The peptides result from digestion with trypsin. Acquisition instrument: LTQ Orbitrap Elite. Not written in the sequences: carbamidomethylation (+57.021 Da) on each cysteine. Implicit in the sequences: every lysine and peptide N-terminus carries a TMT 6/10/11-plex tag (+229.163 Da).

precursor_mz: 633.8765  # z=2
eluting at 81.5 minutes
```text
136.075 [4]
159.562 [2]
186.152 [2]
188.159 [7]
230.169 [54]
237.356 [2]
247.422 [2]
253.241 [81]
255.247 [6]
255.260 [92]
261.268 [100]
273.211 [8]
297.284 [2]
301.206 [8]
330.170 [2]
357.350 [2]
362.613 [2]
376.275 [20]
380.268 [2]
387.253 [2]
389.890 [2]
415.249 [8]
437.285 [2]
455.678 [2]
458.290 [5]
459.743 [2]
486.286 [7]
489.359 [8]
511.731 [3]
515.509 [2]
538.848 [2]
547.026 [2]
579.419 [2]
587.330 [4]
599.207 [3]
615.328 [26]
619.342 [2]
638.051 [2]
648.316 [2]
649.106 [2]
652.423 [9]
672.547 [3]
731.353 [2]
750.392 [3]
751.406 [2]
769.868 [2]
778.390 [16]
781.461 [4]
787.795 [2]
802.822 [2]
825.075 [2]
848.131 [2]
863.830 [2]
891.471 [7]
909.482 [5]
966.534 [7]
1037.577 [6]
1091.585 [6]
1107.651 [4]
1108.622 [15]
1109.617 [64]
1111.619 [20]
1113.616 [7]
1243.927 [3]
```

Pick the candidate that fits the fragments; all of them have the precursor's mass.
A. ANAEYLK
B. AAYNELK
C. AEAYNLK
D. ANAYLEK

Answer: A
For the b and y ions, the match counts are 11 for A, 6 for B, 6 for C and 7 for D.

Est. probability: 99%
Peaks accounted for: imm Y at 136.075, cleaved tag at 230.169, a1+ at 273.211, b1+ at 301.206, y1+ at 376.275, a2+ at 387.253, b2+ at 415.249, a3+ at 458.290, b3+ at 486.286, y2+ at 489.359, a4+ at 587.330, b4+ at 615.328, y3+ at 652.423, a5+ at 750.392, b5+ at 778.390, y4+ at 781.461, b6+ at 891.471, y6+ at 966.534